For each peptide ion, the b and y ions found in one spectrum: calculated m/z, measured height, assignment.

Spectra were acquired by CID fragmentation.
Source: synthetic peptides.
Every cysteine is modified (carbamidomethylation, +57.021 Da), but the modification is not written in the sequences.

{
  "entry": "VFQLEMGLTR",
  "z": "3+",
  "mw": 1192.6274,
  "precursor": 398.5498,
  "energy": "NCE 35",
  "mass_to_charge": [175.119, 195.129, 223.640, 247.144, 276.167, 289.160, 375.203, 389.251, 410.223, 446.272, 474.253, 488.287, 547.787, 577.313, 617.329, 706.355, 748.370, 819.439, 918.475],
  "relInt": [121, 26, 51, 66, 89, 433, 894, 999, 36, 665, 50, 271, 127, 271, 863, 14, 129, 8, 4],
  "label": ["y1", "y3++", "y4++", "b2", "y2", "y5++", "b3", "y3", "y7++", "y4", "y8++", "b4", "y9++", "y5", "b5", "y6", "b6", "y7", "b8"]
}

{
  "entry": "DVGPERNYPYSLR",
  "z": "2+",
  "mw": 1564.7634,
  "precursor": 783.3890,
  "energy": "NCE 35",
  "mass_to_charge": [272.124, 288.203, 327.664, 369.177, 375.235, 399.711, 456.732, 466.217, 498.219, 514.743, 534.783, 538.298, 596.275, 599.304, 635.351, 639.791, 647.831, 654.321, 676.341, 725.875, 768.363, 798.414, 912.457, 931.427, 1028.480, 1068.558, 1191.543, 1278.575, 1294.654, 1391.659],
  "relInt": [1, 4, 1, 1, 11, 1, 1, 1, 1, 3, 75, 7, 1, 4, 63, 20, 4, 13, 46, 999, 19, 27, 44, 42, 1, 2, 16, 10, 3, 25],
  "label": ["b3", "y2", "b6++", "b4", "y3", "y6++", "y7++", "b8++", "b5", "b9++", "y8++", "y4", "b10++", "y9++", "y5", "b11++", "y10++", "b6", "y11++", "y12++", "b7", "y6", "y7", "b8", "b9", "y8", "b10", "b11", "y10", "b12"]
}

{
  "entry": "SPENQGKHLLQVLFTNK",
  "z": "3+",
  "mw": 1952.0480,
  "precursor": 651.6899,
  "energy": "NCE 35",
  "mass_to_charge": [185.092, 255.140, 261.156, 314.135, 361.216, 362.203, 371.180, 425.245, 428.178, 439.709, 481.787, 496.251, 509.272, 552.793, 556.236, 606.859, 613.258, 616.823, 622.356, 666.357, 670.906, 699.417, 721.424, 722.899, 741.353, 763.446, 796.433, 820.468, 846.957, 849.483, 878.411, 903.979, 933.515, 962.567, 991.496, 1075.651, 1104.580, 1212.710, 1232.638, 1331.707, 1397.826, 1444.791],
  "relInt": [22, 24, 81, 113, 34, 109, 28, 34, 77, 73, 82, 493, 274, 635, 173, 585, 116, 751, 999, 470, 78, 299, 499, 292, 144, 318, 246, 811, 192, 504, 37, 456, 39, 352, 87, 104, 49, 16, 11, 7, 6, 6],
  "label": ["b2", "y4++", "y2", "b3", "y6++", "y3", "b7++", "y7++", "b4", "b8++", "y8++", "b9++", "y4", "b10++", "b5", "y10++", "b6", "b11++", "y5", "b12++", "y11++", "y12++", "y6", "b13++", "b7", "y13++", "b14++", "y14++", "b15++", "y7", "b8", "b16++", "y16++", "y8", "b9", "y9", "b10", "y10", "b11", "b12", "y12", "b13"]
}

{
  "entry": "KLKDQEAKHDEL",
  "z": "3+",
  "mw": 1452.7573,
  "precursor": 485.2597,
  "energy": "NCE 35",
  "mass_to_charge": [242.186, 243.158, 257.119, 261.145, 307.187, 321.166, 370.281, 376.171, 407.227, 471.274, 485.235, 485.308, 513.230, 539.804, 542.749, 597.317, 606.796, 613.367, 641.325, 661.839, 663.338, 712.362, 742.409, 813.446, 841.405, 941.541, 969.464, 1084.491],
  "relInt": [79, 152, 11, 94, 14, 9, 41, 134, 325, 285, 7, 7, 70, 109, 42, 187, 184, 357, 36, 599, 999, 108, 29, 5, 72, 4, 4, 7],
  "label": ["b2", "b4++", "y4++", "y2", "b5++", "y5++", "b3", "y3", "b7++", "b8++", "y8++", "b4", "y4", "b9++", "y9++", "b10++", "y10++", "b5", "y5", "b11++", "y11++", "y6", "b6", "b7", "y7", "b8", "y8", "y9"]
}

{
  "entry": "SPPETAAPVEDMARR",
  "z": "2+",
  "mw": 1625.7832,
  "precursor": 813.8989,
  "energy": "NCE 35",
  "mass_to_charge": [282.145, 331.220, 402.257, 411.187, 487.248, 512.235, 522.766, 533.298, 558.285, 583.272, 608.809, 648.325, 654.309, 673.330, 721.856, 726.843, 751.362, 770.383, 777.367, 850.430, 876.436, 973.488, 979.473, 1044.526, 1094.500, 1115.563, 1216.610, 1225.541, 1296.578, 1345.653, 1442.706, 1452.679],
  "relInt": [10, 11, 12, 16, 78, 36, 56, 404, 45, 69, 426, 115, 125, 34, 999, 16, 33, 222, 71, 16, 7, 151, 60, 75, 179, 31, 40, 24, 3, 88, 47, 107],
  "label": ["b3", "y2", "y3", "b4", "y8++", "b5", "y9++", "y4", "y10++", "b6", "y11++", "y5", "b7", "y12++", "y13++", "b14++", "b8", "y14++", "y6", "b9", "y7", "y8", "b10", "y9", "b11", "y10", "y11", "b12", "b13", "y12", "y13", "b14"]
}

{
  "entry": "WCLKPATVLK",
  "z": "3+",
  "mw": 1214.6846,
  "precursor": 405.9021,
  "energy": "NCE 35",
  "mass_to_charge": [147.113, 180.136, 230.660, 260.197, 266.179, 294.652, 314.705, 343.178, 347.117, 359.265, 378.697, 378.753, 429.221, 460.201, 460.313, 478.755, 515.310, 531.350, 535.297, 588.296, 628.403, 685.349, 756.386, 756.498, 857.434, 869.582, 956.502],
  "relInt": [47, 7, 20, 38, 1, 33, 531, 17, 150, 86, 104, 104, 17, 312, 312, 25, 999, 54, 72, 17, 375, 2, 11, 11, 2, 1, 11],
  "label": ["y1", "y3++", "y4++", "y2", "y5++", "b4++", "y6++", "b5++", "b2", "y3", "b6++", "y7++", "b7++", "b3", "y4", "b8++", "y9++", "y5", "b9++", "b4", "y6", "b5", "b6", "y7", "b7", "y8", "b8"]
}

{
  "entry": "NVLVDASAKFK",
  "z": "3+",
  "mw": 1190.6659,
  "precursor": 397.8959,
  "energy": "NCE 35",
  "mass_to_charge": [147.113, 214.119, 247.160, 290.676, 294.181, 326.195, 327.203, 383.708, 422.276, 426.271, 433.243, 489.785, 493.313, 523.287, 541.298, 580.345, 612.335, 651.382, 699.367, 766.409, 770.404, 865.478, 898.499],
  "relInt": [2, 164, 1, 1, 3, 32, 46, 18, 2, 5, 107, 999, 3, 5, 10, 3, 2, 2, 1, 10, 1, 1, 1],
  "label": ["y1", "b2", "y4++", "y5++", "y2", "y6++", "b3", "y7++", "y3", "b4", "y8++", "y9++", "y4", "b10++", "b5", "y5", "b6", "y6", "b7", "y7", "b8", "y8", "b9"]
}

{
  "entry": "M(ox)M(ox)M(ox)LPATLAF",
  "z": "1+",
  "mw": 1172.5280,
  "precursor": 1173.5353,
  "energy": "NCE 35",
  "mass_to_charge": [350.207, 442.113, 451.255, 522.292, 555.198, 619.345, 652.250, 723.287, 732.429, 824.335, 879.464, 937.419, 1008.456, 1026.500],
  "relInt": [3, 68, 3, 3, 323, 406, 13, 183, 123, 230, 58, 999, 980, 47],
  "label": ["y3", "b3", "y4", "y5", "b4", "y6", "b5", "b6", "y7", "b7", "y8", "b8", "b9", "y9"]
}

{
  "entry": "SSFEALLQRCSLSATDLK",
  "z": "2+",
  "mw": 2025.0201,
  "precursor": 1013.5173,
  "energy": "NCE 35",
  "mass_to_charge": [322.140, 375.224, 476.271, 516.777, 522.219, 547.309, 575.798, 634.341, 635.304, 640.309, 696.851, 740.367, 747.425, 748.388, 752.911, 775.885, 788.430, 826.409, 834.457, 876.446, 883.923, 926.485, 940.465, 994.487, 1032.547, 1150.589, 1192.578, 1278.647, 1279.610, 1391.731, 1392.694, 1479.726, 1504.815, 1550.763, 1575.852, 1651.811, 1704.895, 1766.838, 1851.963, 1879.922],
  "relInt": [11, 91, 66, 43, 21, 79, 39, 129, 141, 74, 94, 87, 88, 109, 105, 72, 162, 90, 114, 119, 212, 156, 136, 261, 142, 248, 164, 109, 172, 151, 373, 124, 71, 185, 19, 148, 14, 999, 52, 186],
  "label": ["b3", "y3", "y4", "b9++", "b5", "y5", "y10++", "y6", "b6", "b11++", "b12++", "b13++", "y7", "b7", "y13++", "b14++", "y14++", "b15++", "y8", "b8", "b16++", "y16++", "b17++", "y9", "b9", "y10", "b10", "y11", "b11", "y12", "b12", "b13", "y13", "b14", "y14", "b15", "y15", "b16", "y16", "b17"]
}

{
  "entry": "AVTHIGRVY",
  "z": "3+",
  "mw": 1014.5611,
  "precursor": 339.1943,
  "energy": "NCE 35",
  "mass_to_charge": [171.113, 182.081, 205.113, 247.640, 261.655, 272.160, 281.150, 290.166, 304.182, 368.217, 372.711, 409.219, 417.751, 423.235, 437.251, 472.769, 494.272, 522.303, 579.325, 607.356, 735.426, 744.415, 845.463],
  "relInt": [79, 7, 2, 1, 1, 1, 2, 1, 16, 1, 11, 6, 2, 999, 1, 79, 13, 1, 1, 16, 1, 1, 1],
  "label": ["b2", "y1", "b4++", "y4++", "b5++", "b3", "y2", "b6++", "y5++", "b7++", "y6++", "b4", "b8++", "y7++", "y3", "y8++", "y4", "b5", "b6", "y5", "b7", "y6", "y7"]
}

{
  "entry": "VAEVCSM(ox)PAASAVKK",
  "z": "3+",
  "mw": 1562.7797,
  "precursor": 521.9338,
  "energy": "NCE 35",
  "mass_to_charge": [147.113, 171.113, 187.642, 223.160, 266.676, 275.208, 300.155, 302.195, 337.713, 374.276, 386.240, 399.224, 459.758, 532.345, 559.254, 583.289, 603.382, 632.823, 646.286, 674.420, 697.344, 709.344, 732.863, 771.472, 793.322, 918.508, 961.412, 1005.540, 1032.449, 1119.481, 1165.570, 1190.518, 1289.586],
  "relInt": [1, 126, 1, 1, 3, 3, 98, 3, 1, 5, 54, 62, 172, 16, 17, 307, 31, 312, 9, 19, 999, 5, 308, 66, 26, 1, 2, 4, 1, 1, 1, 1, 1],
  "label": ["y1", "b2", "y3++", "y4++", "y5++", "y2", "b3", "y6++", "y7++", "y3", "y8++", "b4", "y9++", "y5", "b5", "y11++", "y6", "y12++", "b6", "y7", "y13++", "b14++", "y14++", "y8", "b7", "y9", "b9", "y10", "b10", "b11", "y11", "b12", "b13"]
}

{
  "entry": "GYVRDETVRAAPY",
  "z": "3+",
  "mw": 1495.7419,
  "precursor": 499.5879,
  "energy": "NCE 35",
  "mass_to_charge": [182.081, 221.092, 279.134, 296.148, 320.160, 338.692, 350.171, 360.669, 389.216, 411.193, 421.208, 453.738, 460.727, 476.262, 511.251, 538.778, 574.296, 577.309, 589.302, 591.289, 609.815, 638.836, 658.341, 676.378, 720.331, 720.367, 777.425, 821.379, 906.468, 920.447, 1021.495],
  "relInt": [4, 6, 158, 1, 1, 2, 5, 3, 4, 8, 7, 2, 5, 4, 1, 12, 22, 12, 10, 2, 999, 36, 14, 9, 4, 4, 4, 3, 1, 1, 1],
  "label": ["y1", "b2", "y2", "b5++", "b3", "y6++", "y3", "b6++", "y7++", "b7++", "y4", "y8++", "b8++", "b4", "y9++", "b9++", "b10++", "y5", "y10++", "b5", "b11++", "y11++", "b12++", "y6", "b6", "y12++", "y7", "b7", "y8", "b8", "y9"]
}

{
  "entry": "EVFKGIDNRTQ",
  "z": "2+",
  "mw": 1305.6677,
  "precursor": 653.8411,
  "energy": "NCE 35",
  "mass_to_charge": [229.118, 248.124, 281.155, 317.151, 376.187, 402.204, 404.225, 452.232, 466.251, 504.282, 518.268, 530.283, 539.786, 561.303, 580.807, 589.320, 633.295, 674.387, 746.379, 789.414, 803.401, 903.457, 931.496, 1059.558, 1078.564, 1160.606],
  "relInt": [36, 18, 13, 9, 37, 2, 24, 23, 248, 52, 999, 103, 545, 96, 358, 174, 217, 58, 117, 444, 956, 4, 115, 21, 41, 49],
  "label": ["b2", "y2", "b5++", "y5++", "b3", "y7++", "y3", "b8++", "y8++", "b4", "y4", "b9++", "y9++", "b5", "b10++", "y10++", "y5", "b6", "y6", "b7", "y7", "b8", "y8", "b9", "y9", "b10"]
}